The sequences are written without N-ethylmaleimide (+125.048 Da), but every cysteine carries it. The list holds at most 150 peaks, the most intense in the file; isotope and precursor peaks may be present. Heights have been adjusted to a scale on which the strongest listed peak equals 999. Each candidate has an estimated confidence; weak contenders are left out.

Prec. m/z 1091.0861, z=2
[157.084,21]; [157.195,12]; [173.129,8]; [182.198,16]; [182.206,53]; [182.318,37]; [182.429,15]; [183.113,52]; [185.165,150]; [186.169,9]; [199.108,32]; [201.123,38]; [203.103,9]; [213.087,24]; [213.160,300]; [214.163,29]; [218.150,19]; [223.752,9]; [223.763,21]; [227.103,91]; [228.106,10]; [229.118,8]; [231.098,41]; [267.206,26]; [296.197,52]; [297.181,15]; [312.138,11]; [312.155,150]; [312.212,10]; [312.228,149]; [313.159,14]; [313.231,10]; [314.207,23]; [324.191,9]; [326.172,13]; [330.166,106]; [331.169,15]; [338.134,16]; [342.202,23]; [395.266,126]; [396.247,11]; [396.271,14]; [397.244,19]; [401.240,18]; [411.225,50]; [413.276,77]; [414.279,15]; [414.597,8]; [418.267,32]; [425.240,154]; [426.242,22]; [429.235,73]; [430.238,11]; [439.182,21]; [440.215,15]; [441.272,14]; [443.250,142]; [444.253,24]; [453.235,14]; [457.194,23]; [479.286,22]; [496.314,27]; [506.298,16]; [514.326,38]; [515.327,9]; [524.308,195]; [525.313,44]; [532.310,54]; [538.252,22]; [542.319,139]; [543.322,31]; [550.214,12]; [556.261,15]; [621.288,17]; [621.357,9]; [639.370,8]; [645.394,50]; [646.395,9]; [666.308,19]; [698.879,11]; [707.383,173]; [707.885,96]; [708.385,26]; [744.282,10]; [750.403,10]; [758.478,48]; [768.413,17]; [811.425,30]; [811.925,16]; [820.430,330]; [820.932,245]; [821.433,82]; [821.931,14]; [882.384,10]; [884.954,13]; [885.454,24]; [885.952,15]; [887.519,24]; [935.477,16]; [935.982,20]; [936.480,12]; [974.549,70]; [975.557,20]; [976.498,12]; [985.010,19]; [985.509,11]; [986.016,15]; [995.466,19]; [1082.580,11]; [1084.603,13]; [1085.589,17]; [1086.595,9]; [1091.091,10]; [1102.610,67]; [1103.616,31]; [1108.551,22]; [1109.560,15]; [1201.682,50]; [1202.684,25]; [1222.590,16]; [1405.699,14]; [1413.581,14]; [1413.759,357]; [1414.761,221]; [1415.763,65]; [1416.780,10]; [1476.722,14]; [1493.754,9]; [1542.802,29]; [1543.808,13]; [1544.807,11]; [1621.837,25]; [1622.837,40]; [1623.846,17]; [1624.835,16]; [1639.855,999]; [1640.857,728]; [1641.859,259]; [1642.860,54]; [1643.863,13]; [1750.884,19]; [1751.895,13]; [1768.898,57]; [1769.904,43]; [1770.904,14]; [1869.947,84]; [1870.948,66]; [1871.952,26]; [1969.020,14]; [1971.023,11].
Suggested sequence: VIVTEPEPDVQSELLNSLAK, probability 99%
Modifications: none; Calculated mass: 2180.1576 Da; Precursor error: +0.0 ppm; Matched intensity: 87%; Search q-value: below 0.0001; Protein match: FI07923p (Karybeta3, Q9VN44); Protein positions: 757-776; Neutral mass: 2180.158 Da; Residues the ladder does not order: V1-I2, P8-D9, S17-L18, A19-K20
Peak identities: 218.15: y2; 418.27: y4; 532.31: y5; 645.39: y6; 758.48: y7; 887.52: y8; 974.55: y9; 1102.61: y10; 1201.68: y11; 1413.76: y13; 707.38: y13^2+; 1542.80: y14; 1639.86: y15; 820.43: y15^2+; 1768.90: y16; 884.95: y16^2+; 1869.95: y17; 935.48: y17^2+; 1969.02: y18; 985.01: y18^2+; 213.16: b2; 312.23: b3; 413.28: b4; 542.32: b5; 639.37: b6; 768.41: b7; 201.12: y2-NH3; 314.21: y3-NH3; 401.24: y4-NH3; 1084.60: y10-H2O; 1085.59: y10-NH3; 1621.84: y15-H2O; 1622.84: y15-NH3; 811.43: y15-H2O^2+; 1750.88: y16-H2O; 976.50: y18-NH3^2+; 395.27: b4-H2O; 524.31: b5-H2O; 621.36: b6-H2O; 750.40: b7-H2O; 185.17: a2; 514.33: a5; 1082.58: parent-NH3^2+; 1091.09: parent^2+; 199.11: int EP-CO; 203.10: int TE-CO; 213.09: int PD; 227.10: int EP; 231.10: int TE; 312.16: int PDV; 330.17: int VTE; 439.18: int PEPD; 440.22: int PDVQ; 443.25: int IVTE; 457.19: int TEPE; 538.25: int PEPDV; 666.31: int PEPDVQ; 186.17: a2 13C; 214.16: b2 13C; 228.11: int EP 13C; 313.16: int PDV 13C; 313.23: b3 13C; 331.17: int VTE 13C; 396.27: b4-H2O 13C; 414.28: b4 13C; 444.25: int IVTE 13C; 515.33: a5 13C; 525.31: b5-H2O 13C; 543.32: b5 13C; 646.40: y6 13C; 707.89: y13^2+ 13C; 708.39: y13^2+ 13C2; 811.93: y15-H2O^2+ 13C; 820.93: y15^2+ 13C; 821.43: y15^2+ 13C2; 821.93: y15^2+ 13C3; 885.45: y16^2+ 13C; 885.95: y16^2+ 13C2; 935.98: y17^2+ 13C; 936.48: y17^2+ 13C2; 975.56: y9 13C; 985.51: y18^2+ 13C; 986.02: y18^2+ 13C2; 1086.60: y10-NH3 13C; 1103.62: y10 13C; 1202.68: y11 13C; 1414.76: y13 13C; 1415.76: y13 13C2; 1543.81: y14 13C; 1544.81: y14 13C2; 1623.85: y15-NH3 13C; 1624.84: y15-NH3 13C2; 1640.86: y15 13C; 1641.86: y15 13C2; 1642.86: y15 13C3; 1751.90: y16-H2O 13C; 1769.90: y16 13C; 1770.90: y16 13C2; 1870.95: y17 13C; 1871.95: y17 13C2

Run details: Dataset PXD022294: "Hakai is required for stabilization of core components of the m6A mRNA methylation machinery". Organism: Drosophila melanogaster. Sample conditions: strain: S2R+; material: cells; genotype: control knockdown (lacZ dsRNA). Protease used: trypsin. Setup: Q Exactive Plus, HCD.